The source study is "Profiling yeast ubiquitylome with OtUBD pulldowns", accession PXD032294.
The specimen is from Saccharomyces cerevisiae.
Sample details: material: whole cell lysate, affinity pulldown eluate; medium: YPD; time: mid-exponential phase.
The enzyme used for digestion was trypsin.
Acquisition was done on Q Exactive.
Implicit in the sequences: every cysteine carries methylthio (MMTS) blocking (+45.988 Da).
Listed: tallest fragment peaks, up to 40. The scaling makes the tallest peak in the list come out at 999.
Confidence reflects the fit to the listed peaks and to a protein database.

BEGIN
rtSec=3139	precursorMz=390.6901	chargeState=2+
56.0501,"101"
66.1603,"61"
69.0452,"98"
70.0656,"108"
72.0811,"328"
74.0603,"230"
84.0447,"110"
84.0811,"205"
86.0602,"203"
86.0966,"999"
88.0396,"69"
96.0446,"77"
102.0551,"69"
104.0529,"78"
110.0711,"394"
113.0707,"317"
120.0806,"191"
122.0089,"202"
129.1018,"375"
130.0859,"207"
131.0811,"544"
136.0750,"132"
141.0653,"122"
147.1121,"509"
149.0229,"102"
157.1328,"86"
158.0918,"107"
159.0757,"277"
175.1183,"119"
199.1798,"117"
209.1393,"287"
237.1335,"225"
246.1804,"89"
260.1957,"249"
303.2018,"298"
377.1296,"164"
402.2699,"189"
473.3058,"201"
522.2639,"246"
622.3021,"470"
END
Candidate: GTCAVGVK
Match confidence: 99%
Formula: C31H57N9O10S2; Mass error: -1.7 ppm; Backbone bonds with an ion: 6 of 7; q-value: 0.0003; Protein's organism: Saccharomyces cerevisiae; Neutral mass: 779.366 Da
Assignments: {"imm(V)": 72.08, "imm(T)": 74.06, "imm(K-NH3)": 84.08, "y1-H2O": 129.10, "y1-NH3": 130.09, "a2": 131.08, "b2-H2O": 141.07, "y1": 147.11, "b2": 159.08, "y2": 246.18, "y3": 303.20, "int CAVG": 377.13, "y4": 402.27, "y5": 473.31, "y6": 622.30}